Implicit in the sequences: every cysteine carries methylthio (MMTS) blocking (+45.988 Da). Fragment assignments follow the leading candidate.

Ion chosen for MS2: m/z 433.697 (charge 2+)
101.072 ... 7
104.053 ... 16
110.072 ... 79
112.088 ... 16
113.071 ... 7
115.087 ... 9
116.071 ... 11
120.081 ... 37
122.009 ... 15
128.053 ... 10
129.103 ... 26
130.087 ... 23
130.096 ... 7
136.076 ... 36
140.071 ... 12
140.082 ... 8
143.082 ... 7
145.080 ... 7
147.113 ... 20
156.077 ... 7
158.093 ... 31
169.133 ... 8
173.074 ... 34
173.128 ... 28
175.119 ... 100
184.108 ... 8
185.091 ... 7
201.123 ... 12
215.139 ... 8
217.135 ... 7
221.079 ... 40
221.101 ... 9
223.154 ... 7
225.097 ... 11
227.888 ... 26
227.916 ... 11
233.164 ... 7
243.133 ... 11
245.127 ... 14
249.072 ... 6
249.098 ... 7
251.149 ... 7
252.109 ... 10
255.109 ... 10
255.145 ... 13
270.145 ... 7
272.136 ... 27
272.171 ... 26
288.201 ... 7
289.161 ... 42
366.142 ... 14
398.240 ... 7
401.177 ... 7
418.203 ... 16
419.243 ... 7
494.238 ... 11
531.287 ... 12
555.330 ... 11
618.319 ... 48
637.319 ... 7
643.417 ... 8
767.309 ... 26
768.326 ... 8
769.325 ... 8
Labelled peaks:
175.12,y1
289.16,y2
418.20,y3
531.29,y4
618.32,y5
767.31,y6
249.07,b2
158.09,y1-NH3
272.14,y2-NH3
401.18,y3-NH3
221.08,a2
112.09,Imm-R-NH3
First choice: VCSLENR (99%)
Monoisotopic mass: 865.3786 Da; Share of listed intensity explained: 34%; Backbone bonds with an ion: 6 of 6; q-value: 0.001; From protein: Ribonucleoside-diphosphate reductase large subunit (RRM1, P23921); Protein positions: 778-784; Taxon: Homo sapiens; Measured neutral mass: 865.379 Da; Stretches of unproven order: none

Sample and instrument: Organism of origin: Homo sapiens. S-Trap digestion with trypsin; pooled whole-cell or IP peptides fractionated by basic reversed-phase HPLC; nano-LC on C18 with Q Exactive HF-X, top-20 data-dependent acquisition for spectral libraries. Sample conditions: strain: HEK293T; material: whole-cell lysate; extract: none (whole-cell digest); pool: Control-PEROXO and HA-PEROXO cells combined, high pH fractionated. Proteolysis was carried out with trypsin. MS used: Q Exactive HF-X.